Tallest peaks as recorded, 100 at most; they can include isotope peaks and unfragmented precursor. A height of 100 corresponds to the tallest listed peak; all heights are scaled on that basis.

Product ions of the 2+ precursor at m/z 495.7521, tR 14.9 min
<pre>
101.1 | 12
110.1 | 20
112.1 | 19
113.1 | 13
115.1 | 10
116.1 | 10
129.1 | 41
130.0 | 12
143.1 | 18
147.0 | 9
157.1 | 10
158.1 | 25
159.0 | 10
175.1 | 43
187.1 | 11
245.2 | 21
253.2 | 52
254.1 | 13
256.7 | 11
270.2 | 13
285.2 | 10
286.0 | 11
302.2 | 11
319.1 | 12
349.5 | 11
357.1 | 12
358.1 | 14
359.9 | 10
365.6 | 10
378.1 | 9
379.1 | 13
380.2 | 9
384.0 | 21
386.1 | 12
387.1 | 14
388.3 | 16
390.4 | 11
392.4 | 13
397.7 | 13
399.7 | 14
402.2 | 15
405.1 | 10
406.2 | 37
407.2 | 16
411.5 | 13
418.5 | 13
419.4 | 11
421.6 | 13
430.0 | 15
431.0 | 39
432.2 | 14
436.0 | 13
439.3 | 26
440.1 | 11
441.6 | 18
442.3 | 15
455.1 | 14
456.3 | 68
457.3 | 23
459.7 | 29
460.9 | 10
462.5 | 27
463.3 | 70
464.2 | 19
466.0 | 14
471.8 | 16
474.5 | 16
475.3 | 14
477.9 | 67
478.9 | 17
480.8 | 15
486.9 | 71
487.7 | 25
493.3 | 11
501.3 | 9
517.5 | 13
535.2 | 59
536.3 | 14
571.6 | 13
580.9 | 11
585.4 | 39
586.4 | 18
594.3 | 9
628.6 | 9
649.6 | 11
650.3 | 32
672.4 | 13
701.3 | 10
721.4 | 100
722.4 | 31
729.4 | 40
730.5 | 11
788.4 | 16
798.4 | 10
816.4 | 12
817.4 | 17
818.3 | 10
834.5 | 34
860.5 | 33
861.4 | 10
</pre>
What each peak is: {"175.1": "y1", "245.2": "y2-NH3", "253.2": "b2-NH3", "270.2": "b2", "302.2": "y3-NH3", "388.3": "y4-H2O", "406.2": "y4", "439.3": "b4-NH3 or y8++", "456.3": "b4", "457.3": "b4 iso1", "486.9": "precursor-H2O++", "535.2": "y5", "536.3": "y5 iso1", "585.4": "b5", "586.4": "b5 iso1", "650.3": "y6", "672.4": "b6", "721.4": "y7", "722.4": "y7 iso1", "729.4": "b7", "730.5": "b7 iso1", "798.4": "b8-H2O", "816.4": "b8"}
Peptide call: LRADESGSR [99%]
Mods: none
Molecular formula: C38H67N15O16
Calculated monoisotopic mass: 989.4890 Da
Bond coverage: 7 of 8
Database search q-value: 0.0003
From protein: Pre-B-cell leukemia transcription factor-interacting protein 1 (Pbxip1, Q3TVI8)
Location: 522-530
Organism: Mus musculus
Precursor neutral mass: 989.490 Da

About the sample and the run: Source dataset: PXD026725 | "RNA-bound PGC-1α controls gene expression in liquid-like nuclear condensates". This sample is of Mus musculus origin. Proteolysis was carried out with trypsin. Fragment masses are of low resolution, good to about 0.5 m/z.